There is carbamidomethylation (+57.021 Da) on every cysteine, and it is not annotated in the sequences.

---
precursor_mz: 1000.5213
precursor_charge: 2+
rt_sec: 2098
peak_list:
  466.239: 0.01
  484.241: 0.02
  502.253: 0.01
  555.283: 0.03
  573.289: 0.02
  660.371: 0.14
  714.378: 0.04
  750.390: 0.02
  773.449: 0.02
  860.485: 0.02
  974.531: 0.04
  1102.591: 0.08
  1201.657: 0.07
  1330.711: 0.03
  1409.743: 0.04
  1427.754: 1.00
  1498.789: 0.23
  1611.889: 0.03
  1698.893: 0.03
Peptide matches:
- TAESLAPEVQNSIPSSLTR (prob. 0.99)
Formula: C84H142N24O32
Mass error: +2.9 ppm
Matched intensity: 98%
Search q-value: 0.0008
Precursor neutral mass: 1999.028 Da
Residues whose order the peaks leave open: T1-E3, P14-R19
Fragment annotation: 484.241 b_5-H2O, 502.253 b_5, 555.283 b_6-H2O, 573.289 b_6, 660.371 y_6, 714.378 y_13^2, 773.449 y_7, 860.485 y_8, 974.531 y_9, 1102.591 y_10, 1201.657 y_11, 1330.711 y_12, 1409.743 y_13-H2O, 1427.754 y_13, 1498.789 y_14, 1611.889 y_15, 1698.893 y_16

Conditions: Source organism: Arabidopsis thaliana. Sample conditions: strain: Col-0; time: 2.5 weeks growth; medium: soil, 16 hour photoperiod. Proteins were digested with trypsin. The measurements were made on Q Exactive.